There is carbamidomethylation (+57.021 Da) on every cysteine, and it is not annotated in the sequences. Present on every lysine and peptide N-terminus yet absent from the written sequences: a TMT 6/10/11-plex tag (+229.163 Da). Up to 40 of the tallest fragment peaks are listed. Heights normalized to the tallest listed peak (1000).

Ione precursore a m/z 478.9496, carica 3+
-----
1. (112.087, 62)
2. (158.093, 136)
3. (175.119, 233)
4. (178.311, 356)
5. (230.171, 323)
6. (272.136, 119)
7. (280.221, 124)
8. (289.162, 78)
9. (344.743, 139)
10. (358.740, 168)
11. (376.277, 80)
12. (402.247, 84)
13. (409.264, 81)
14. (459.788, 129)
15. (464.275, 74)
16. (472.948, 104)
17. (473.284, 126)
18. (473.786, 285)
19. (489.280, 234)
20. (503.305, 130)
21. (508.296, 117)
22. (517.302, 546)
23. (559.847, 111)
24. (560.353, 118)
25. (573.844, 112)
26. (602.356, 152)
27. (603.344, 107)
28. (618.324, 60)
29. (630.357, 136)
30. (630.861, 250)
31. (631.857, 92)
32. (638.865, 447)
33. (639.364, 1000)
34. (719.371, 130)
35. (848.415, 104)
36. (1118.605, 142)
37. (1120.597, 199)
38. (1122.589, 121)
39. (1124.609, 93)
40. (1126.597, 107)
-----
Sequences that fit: {"KETESIGGR": "near certain, 99%"}
Elemental formula: C55[13C]8H109N15[15N]2O20; Precursor mass error: +1.8 ppm; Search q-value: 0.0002
Matched peaks:
-----
1. (112.087, 62) R-NH3 immonium
2. (158.093, 136) y1-NH3
3. (175.119, 233) y1
4. (178.311, 356) unassigned
5. (230.171, 323) tag ion
6. (272.136, 119) y3-NH3
7. (280.221, 124) unassigned
8. (289.162, 78) y3
9. (344.743, 139) unassigned
10. (358.740, 168) b2 2+
11. (376.277, 80) unassigned
12. (402.247, 84) y4
13. (409.264, 81) b3 2+
14. (459.788, 129) unassigned
15. (464.275, 74) unassigned
16. (472.948, 104) p-H2O 3+
17. (473.284, 126) p-H2O 3+ M+1
18. (473.786, 285) b4 2+
19. (489.280, 234) y5
20. (503.305, 130) unassigned
21. (508.296, 117) b5-H2O 2+
22. (517.302, 546) b5 2+
23. (559.847, 111) unassigned
24. (560.353, 118) unassigned
25. (573.844, 112) b6 2+
26. (602.356, 152) b7 2+
27. (603.344, 107) unassigned
28. (618.324, 60) y6
29. (630.357, 136) unassigned
30. (630.861, 250) b8 2+
31. (631.857, 92) unassigned
32. (638.865, 447) unassigned
33. (639.364, 1000) unassigned
34. (719.371, 130) y7
35. (848.415, 104) y8
36. (1118.605, 142) unassigned
37. (1120.597, 199) unassigned
38. (1122.589, 121) unassigned
39. (1124.609, 93) unassigned
40. (1126.597, 107) unassigned
-----

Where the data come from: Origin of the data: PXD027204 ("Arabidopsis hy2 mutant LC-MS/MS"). The sample analysed here came from Arabidopsis thaliana. Sample conditions: strain: Col-4; material: seedlings; genotype: wild type; medium: half-strength Murashige and Skoog, 1% sucrose, agar; fraction: 5. Digested with trypsin. MS/MS on Orbitrap Fusion Lumos, fragmentation by HCD.